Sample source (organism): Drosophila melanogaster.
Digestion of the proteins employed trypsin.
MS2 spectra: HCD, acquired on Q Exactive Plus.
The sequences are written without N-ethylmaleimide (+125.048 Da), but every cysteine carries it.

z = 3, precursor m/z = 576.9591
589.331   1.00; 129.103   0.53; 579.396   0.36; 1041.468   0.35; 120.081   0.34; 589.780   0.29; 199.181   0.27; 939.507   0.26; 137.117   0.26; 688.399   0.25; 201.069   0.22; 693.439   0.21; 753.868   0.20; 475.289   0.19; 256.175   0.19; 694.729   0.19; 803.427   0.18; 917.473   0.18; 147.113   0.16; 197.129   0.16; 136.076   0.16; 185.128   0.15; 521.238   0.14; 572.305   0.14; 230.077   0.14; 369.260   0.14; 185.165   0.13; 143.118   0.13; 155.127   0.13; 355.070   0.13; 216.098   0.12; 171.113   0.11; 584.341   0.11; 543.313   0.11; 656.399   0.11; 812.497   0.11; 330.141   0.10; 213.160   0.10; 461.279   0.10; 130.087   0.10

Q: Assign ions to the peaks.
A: 147.113 (y1), 475.289 (y4), 589.331 (y5), 688.399 (y6), 803.427 (y7), 917.473 (y8), 584.341 (b5), 1041.468 (b8), 521.238 (b8++), 129.103 (y1-H2O), 130.087 (y1-NH3), 572.305 (y5-NH3), 330.141 (internal-NSQ)

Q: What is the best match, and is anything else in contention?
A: IKDNLCNDVNSQIK (high)

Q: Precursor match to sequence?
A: The m/z should be 576.9577 in theory, so the error is +2.4 ppm.

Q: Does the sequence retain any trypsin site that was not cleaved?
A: Missed cleavage count: 1; located after K2.